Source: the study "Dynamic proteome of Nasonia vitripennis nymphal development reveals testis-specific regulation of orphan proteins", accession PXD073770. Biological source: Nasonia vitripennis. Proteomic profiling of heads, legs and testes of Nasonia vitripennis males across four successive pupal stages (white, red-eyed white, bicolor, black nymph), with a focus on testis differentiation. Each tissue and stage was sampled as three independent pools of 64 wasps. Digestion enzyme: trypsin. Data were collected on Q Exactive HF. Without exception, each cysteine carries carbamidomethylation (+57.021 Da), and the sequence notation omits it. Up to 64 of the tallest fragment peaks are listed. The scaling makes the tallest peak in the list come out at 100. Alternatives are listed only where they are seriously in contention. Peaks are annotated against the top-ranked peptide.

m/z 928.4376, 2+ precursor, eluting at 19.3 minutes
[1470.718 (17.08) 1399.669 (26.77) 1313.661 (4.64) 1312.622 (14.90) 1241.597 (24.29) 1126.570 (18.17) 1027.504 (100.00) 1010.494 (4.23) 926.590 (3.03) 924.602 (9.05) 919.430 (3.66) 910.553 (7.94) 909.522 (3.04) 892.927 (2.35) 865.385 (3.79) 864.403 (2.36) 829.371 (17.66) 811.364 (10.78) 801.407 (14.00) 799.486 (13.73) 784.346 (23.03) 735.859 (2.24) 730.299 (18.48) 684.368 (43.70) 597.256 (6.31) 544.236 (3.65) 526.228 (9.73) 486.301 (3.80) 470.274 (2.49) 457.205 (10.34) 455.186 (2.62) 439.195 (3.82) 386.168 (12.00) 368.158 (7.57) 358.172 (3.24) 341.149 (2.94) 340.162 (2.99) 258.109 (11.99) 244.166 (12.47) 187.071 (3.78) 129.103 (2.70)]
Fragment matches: 129.103 -> y1-H2O, 187.071 -> int(GE), 244.166 -> y2, 258.109 -> int(AGE), 358.172 -> a5, 368.158 -> b5-H2O, 386.168 -> b5, 439.195 -> b6-H2O, 457.205 -> b6, 486.301 -> y4, 526.228 -> b7-H2O, 544.236 -> b7, 597.256 -> b8-H2O, 730.299 -> b9, 735.859 -> y14++, 801.407 -> y7, 811.364 -> b10-H2O, 829.371 -> b10, 864.403 -> y17++, 892.927 -> y18++, 919.430 -> precursor-H2O++, 1010.494 -> y9-NH3, 1027.504 -> y9, 1126.570 -> y10, 1241.597 -> y11, 1312.622 -> y12, 1399.669 -> y13, 1470.718 -> y14
Candidate: AGAGEASADVPEGEENKPK, probability 99%
Formula: C76H122N22O32 | Error: +0.6 ppm | Bond coverage: 11 of 18 | Source protein: Methionine aminopeptidase 2 (100117535, A0A7M7G2S0) | Residues: 47-65 | Taxon: Nasonia vitripennis | Neutral mass: 1854.861 Da | Residues the ladder does not order: A3-E5, P11-E12, G13-E15, N16-K17, P18-K19